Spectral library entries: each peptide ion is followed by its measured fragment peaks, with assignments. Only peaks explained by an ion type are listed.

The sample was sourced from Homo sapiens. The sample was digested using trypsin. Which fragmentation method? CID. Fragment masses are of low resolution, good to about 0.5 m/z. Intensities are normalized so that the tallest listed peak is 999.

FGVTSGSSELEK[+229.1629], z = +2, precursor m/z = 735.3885
x=505.34 y=999 <y2>
x=618.40 y=952 <y3>
x=834.46 y=902 <y5>
x=1065.59 y=895 <y8>
x=978.52 y=804 <y7>
x=376.31 y=777 <y1>
x=726.28 y=682 <precursor-H2O^2+>
x=1094.51 y=522 <b11>
x=583.75 y=515 <y9^2+>
x=921.51 y=498 <y6>
x=747.44 y=482 <y4>
x=965.43 y=344 <b10>
x=1166.64 y=328 <y9>
x=979.53 y=312 <y7 M+1>
x=1066.58 y=307 <y8 M+1>
x=835.42 y=300 <y5 M+1>
x=1076.48 y=279 <b11-H2O>
x=947.40 y=232 <b10-H2O>
x=852.47 y=225 <b9>
x=619.35 y=204 <y3 M+1>
x=574.96 y=168 <y9-H2O^2+>
x=922.57 y=166 <y6 M+1>
x=816.47 y=155 <y5-H2O>
x=506.27 y=151 <y2 M+1>
x=695.36 y=147 <a8>
x=705.26 y=139 <b8-H2O>
x=1167.64 y=134 <y9 M+1>
x=748.42 y=125 <y4 M+1>
x=377.28 y=123 <y1 M+1>
x=1095.51 y=118 <b11 M+1>
x=653.00 y=118 <y11-H2O^2+>
x=633.42 y=114 <y10^2+>
Probability correct: 99%

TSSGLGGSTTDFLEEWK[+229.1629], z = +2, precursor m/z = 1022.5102
x=928.74 y=999 <y15^2+>
x=820.49 y=821 <y4>
x=1296.76 y=642 <y8>
x=1080.62 y=608 <y6>
x=933.60 y=525 <y5>
x=562.35 y=521 <y2>
x=691.42 y=487 <y3>
x=1195.66 y=462 <y7>
x=376.37 y=425 <y1>
x=1598.83 y=425 <y12>
x=1397.81 y=425 <y9>
x=885.15 y=420 <y14^2+>
x=821.43 y=380 <y4 M+1>
x=1081.65 y=376 <y6 M+1>
x=934.54 y=340 <y5 M+1>
x=1196.77 y=338 <y7 M+1>
x=964.55 y=291 <b11>
x=1541.87 y=231 <y11>
x=692.42 y=208 <y3 M+1>
x=800.15 y=191 <y12^2+>
Probability correct: 99%